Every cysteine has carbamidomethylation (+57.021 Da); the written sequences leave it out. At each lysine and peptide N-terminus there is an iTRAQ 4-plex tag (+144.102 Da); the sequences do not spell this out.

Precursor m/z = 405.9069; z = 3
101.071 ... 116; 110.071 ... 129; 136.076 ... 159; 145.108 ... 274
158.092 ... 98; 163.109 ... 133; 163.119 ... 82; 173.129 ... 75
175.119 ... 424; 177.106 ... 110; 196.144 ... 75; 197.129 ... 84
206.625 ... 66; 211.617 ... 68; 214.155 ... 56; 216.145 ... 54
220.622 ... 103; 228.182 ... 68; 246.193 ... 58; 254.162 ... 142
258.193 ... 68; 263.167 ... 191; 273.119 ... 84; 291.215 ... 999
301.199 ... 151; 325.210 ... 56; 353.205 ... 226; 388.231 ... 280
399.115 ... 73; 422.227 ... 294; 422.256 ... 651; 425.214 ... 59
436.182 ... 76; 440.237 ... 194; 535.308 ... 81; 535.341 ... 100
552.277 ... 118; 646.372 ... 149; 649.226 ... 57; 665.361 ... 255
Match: AHSIQIMK (very strong)
Modified residues: only the fixed ones | Explained intensity: 55% | Bond coverage: 6 of 7 | From protein: Large ribosomal subunit protein eL20 (Rpl18a, P62717) | Position in protein: 121-128 | Observed mass: 1214.699 Da
Interpreted peaks: 291.215: y1; 422.256: y2; 535.341: y3; 216.145: b1; 353.205: b2; 177.106: b2^2; 440.237: b3; 220.622: b3^2; 646.372: y4-17; 422.227: b3-18; 211.617: b3-18^2; 535.308: b4-18; 325.210: a2; 101.071: imm Q; 110.071: imm H; 145.108: tag ion

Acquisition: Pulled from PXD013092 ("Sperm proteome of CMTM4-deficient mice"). Sample origin: Mus musculus. Sample details: material: sperm; itraq mix: Cmtm4 knockout and wild type. Digestion protease: trypsin. Tandem mass spectra were obtained on Q Exactive.